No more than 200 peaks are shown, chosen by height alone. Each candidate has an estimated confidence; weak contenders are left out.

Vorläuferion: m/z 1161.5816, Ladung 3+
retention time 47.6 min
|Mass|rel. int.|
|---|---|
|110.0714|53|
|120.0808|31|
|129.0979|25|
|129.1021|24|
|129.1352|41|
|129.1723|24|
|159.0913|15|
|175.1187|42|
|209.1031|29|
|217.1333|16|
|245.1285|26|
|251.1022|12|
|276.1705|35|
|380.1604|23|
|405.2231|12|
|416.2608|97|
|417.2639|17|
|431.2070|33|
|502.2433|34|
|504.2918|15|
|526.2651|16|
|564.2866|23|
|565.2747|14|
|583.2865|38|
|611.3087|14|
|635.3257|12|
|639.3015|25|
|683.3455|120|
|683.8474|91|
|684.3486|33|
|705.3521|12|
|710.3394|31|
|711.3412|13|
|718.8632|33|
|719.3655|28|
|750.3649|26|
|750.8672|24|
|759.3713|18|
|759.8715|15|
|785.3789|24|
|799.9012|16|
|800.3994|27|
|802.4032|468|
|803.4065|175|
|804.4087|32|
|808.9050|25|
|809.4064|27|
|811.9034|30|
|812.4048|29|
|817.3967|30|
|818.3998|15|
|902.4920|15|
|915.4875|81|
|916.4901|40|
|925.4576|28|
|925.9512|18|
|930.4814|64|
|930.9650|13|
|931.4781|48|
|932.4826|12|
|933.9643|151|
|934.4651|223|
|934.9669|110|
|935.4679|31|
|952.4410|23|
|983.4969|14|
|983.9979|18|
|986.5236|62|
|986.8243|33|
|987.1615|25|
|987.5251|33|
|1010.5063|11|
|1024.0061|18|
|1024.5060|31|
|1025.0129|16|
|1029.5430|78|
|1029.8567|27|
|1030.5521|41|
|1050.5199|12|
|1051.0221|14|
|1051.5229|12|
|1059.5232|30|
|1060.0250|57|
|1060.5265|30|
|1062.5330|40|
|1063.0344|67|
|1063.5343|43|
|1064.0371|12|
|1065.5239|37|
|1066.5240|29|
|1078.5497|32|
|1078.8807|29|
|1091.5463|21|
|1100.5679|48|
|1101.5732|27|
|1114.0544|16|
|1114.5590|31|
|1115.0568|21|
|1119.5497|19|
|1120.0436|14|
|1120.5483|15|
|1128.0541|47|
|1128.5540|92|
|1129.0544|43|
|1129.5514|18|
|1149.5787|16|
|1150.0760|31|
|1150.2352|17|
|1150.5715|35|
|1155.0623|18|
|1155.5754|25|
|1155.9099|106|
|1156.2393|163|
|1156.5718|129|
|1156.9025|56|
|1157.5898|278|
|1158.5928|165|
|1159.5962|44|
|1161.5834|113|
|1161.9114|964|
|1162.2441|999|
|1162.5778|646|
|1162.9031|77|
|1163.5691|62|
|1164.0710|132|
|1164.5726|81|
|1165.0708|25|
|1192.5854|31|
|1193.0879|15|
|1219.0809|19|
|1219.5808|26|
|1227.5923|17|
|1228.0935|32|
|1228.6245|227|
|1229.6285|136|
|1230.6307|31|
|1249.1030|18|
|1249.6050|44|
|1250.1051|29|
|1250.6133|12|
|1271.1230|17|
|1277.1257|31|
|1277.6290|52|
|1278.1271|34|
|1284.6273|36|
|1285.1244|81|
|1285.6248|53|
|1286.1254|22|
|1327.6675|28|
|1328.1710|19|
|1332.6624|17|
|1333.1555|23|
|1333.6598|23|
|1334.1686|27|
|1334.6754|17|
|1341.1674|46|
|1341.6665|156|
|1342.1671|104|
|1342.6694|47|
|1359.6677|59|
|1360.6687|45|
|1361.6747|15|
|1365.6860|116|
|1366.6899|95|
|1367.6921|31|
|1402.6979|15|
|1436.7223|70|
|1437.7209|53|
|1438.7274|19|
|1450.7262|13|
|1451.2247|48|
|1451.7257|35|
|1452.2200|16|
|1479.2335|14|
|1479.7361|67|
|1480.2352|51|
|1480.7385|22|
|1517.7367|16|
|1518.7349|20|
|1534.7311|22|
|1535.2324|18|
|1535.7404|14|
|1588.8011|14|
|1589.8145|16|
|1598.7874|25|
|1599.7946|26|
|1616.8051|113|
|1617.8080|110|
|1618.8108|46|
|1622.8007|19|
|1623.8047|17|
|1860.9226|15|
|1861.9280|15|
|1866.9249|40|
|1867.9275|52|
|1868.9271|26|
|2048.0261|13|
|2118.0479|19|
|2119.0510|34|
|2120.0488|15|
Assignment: YSFKGPHLVQSDGTVPFWAHAGNAIPSSDQIR
Reliability: 99%
Modifications: none | Chemical formula: C158H232N44O46 | Theoretical neutral mass: 3481.7167 Da | Precursor error: +1.8 ppm | Intensity explained: 59% | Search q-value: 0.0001 | Source protein: Protein ERGIC-53 (LMAN1, P49257) | Protein positions: 50-81 | Taxon: Homo sapiens | Residues the ladder does not order: Y1-S2, F3-K4, P6-H7, Q10-D12, G13-T14, P16-F17, A21-G22, S27-D29, Q30-I31
Peaks accounted for:
m/z 110.0714: imm(H)
m/z 120.0808: imm(F)
m/z 159.0913: imm(W)
m/z 175.1187: y1
m/z 209.1031: internal AH
m/z 217.1333: internal PF-CO
m/z 245.1285: internal PF
m/z 251.1022: b2
m/z 276.1705: internal FK
m/z 380.1604: b3-H2O
m/z 405.2231: internal GPHL
m/z 416.2608: y3
m/z 417.2639: y3+i
m/z 431.2070: internal PFW
m/z 502.2433: internal PFWA
m/z 526.2651: b4
m/z 565.2747: b5-H2O
m/z 583.2865: b5
m/z 639.3015: internal PFWAH
m/z 683.3455: y13^2
m/z 683.8474: y13^2+i
m/z 684.3486: y13^2+2i
m/z 705.3521: y6
m/z 710.3394: internal PFWAHA
m/z 711.3412: internal PFWAHA+i
m/z 718.8632: y14^2
m/z 719.3655: y14^2+i
m/z 750.3649: b14-H2O^2
m/z 750.8672: b14-H2O^2+i
m/z 759.3713: b14^2
m/z 759.8715: b14^2+i
m/z 785.3789: y7-NH3
m/z 799.9012: b15-H2O^2
m/z 800.3994: b15-NH3^2
m/z 802.4032: y7
m/z 803.4065: y7+i
m/z 804.4087: y7+2i
m/z 808.9050: b15^2
m/z 809.4064: b15^2+i
m/z 811.9034: y15^2
m/z 812.4048: y15^2+i
m/z 817.3967: b7
m/z 818.3998: b7+i
m/z 902.4920: a8
m/z 915.4875: y8
m/z 916.4901: y8+i
m/z 925.4576: y17-NH3^2
m/z 925.9512: y17-NH3^2+i
m/z 930.4814: b8
m/z 930.9650: b17^2
m/z 931.4781: b8+i
m/z 932.4826: b8+2i
m/z 933.9643: y17^2
m/z 934.4651: y17^2+i
m/z 934.9669: y17^2+2i
m/z 935.4679: y17^2+3i
m/z 983.4969: y18^2
m/z 983.9979: y18^2+i
m/z 986.5236: y9
m/z 987.5251: y9+i
m/z 1024.0061: b18^2
m/z 1024.5060: b18^2+i
m/z 1025.0129: b18^2+2i
m/z 1029.5430: b9
m/z 1030.5521: b9+i
m/z 1050.5199: b19-H2O^2
m/z 1051.0221: b19-H2O^2+i
m/z 1051.5229: b19-H2O^2+2i
m/z 1059.5232: b19^2
m/z 1060.0250: b19^2+i
m/z 1060.5265: b19^2+2i
m/z 1062.5330: y20^2
m/z 1063.0344: y20^2+i
m/z 1063.5343: y20^2+2i
m/z 1064.0371: y20^2+3i
m/z 1100.5679: y10
m/z 1101.5732: y10+i
m/z 1119.5497: b20-NH3^2
m/z 1120.0436: b20-NH3^2+i
m/z 1120.5483: b20-NH3^2+2i
m/z 1128.0541: b20^2
m/z 1128.5540: b20^2+i
m/z 1129.0544: b20^2+2i
m/z 1129.5514: b20^2+3i
m/z 1155.0623: b21-NH3^2
m/z 1155.9099: prec-NH3^3
m/z 1156.2393: prec-NH3^3+i
m/z 1156.5718: prec-NH3^3+2i
m/z 1156.9025: prec-NH3^3+3i
m/z 1161.5834: prec^3
m/z 1219.0809: y23-NH3^2
m/z 1219.5808: y23-NH3^2+i
m/z 1227.5923: y23^2
m/z 1228.0935: y23^2+i
m/z 1228.6245: y12
m/z 1229.6285: y12+i
m/z 1230.6307: y12+2i
m/z 1249.1030: b23^2
m/z 1249.6050: b23^2+i
m/z 1250.1051: b23^2+2i
m/z 1250.6133: b23^2+3i
m/z 1277.1257: y24^2
m/z 1277.6290: y24^2+i
m/z 1278.1271: y24^2+2i
m/z 1284.6273: b24^2
m/z 1285.1244: b24^2+i
m/z 1285.6248: b24^2+2i
m/z 1286.1254: b24^2+3i
m/z 1332.6624: b25-NH3^2
m/z 1333.1555: b25-NH3^2+i
m/z 1333.6598: b25-NH3^2+2i
m/z 1334.1686: b25-NH3^2+3i
m/z 1341.1674: b25^2
m/z 1341.6665: b12-H2O
m/z 1342.6694: b12-H2O+i
m/z 1359.6677: b12
m/z 1360.6687: b12+i
m/z 1361.6747: b12+2i
m/z 1365.6860: y13
m/z 1366.6899: y13+i
m/z 1367.6921: y13+2i
m/z 1436.7223: y14
m/z 1437.7209: y14+i
m/z 1438.7274: y14+2i
m/z 1450.7262: y27^2
m/z 1479.2335: y28^2
m/z 1517.7367: b14
m/z 1518.7349: b14+i
m/z 1588.8011: a15
m/z 1589.8145: a15+i
m/z 1598.7874: b15-H2O
m/z 1599.7946: b15-H2O+i
m/z 1616.8051: b15
m/z 1617.8080: b15+i
m/z 1618.8108: b15+2i
m/z 1622.8007: y15
m/z 1623.8047: y15+i
m/z 1860.9226: b17
m/z 1861.9280: b17+i
m/z 1866.9249: y17
m/z 1867.9275: y17+i
m/z 1868.9271: y17+2i
m/z 2118.0479: b19
m/z 2119.0510: b19+i
m/z 2120.0488: b19+2i

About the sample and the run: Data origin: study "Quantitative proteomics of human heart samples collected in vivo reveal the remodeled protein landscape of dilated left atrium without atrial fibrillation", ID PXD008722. The sample analysed here came from Homo sapiens. Enzyme used for proteolysis: trypsin. MS/MS on Q Exactive, fragmentation by HCD.